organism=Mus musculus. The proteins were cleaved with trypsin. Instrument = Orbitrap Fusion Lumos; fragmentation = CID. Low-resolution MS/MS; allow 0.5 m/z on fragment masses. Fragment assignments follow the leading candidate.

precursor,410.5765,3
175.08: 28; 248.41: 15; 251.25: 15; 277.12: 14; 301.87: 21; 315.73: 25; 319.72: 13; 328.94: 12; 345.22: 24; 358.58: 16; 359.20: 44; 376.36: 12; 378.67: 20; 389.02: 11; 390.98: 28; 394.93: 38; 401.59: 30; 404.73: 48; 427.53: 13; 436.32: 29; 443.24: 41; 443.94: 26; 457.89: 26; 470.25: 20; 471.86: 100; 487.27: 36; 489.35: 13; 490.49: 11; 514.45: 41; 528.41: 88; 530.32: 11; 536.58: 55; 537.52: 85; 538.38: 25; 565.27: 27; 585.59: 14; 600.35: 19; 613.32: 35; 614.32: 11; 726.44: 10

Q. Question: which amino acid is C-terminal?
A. R (arginine).

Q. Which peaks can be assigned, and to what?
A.
175.08 y1 +R
359.20 y3 +AL
487.27 y4 +Q
600.35 y5 +L
443.24 y7^2+ +RE
345.22 b1 +(+229.16)-D
251.25 b2^2+ +R
315.73 b3^2+ +E
436.32 b5^2+ +LQ
471.86 b6^2+ +A
528.41 b7^2+ +L
470.25 y4-17
613.32 b3-17
404.73 p-18^3+
614.32 b3-17 iso1

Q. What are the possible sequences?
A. (+229.16)-DRELQALR
Reliability: 99%

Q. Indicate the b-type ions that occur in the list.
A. b1, b2, b3, b5, b6 and b7.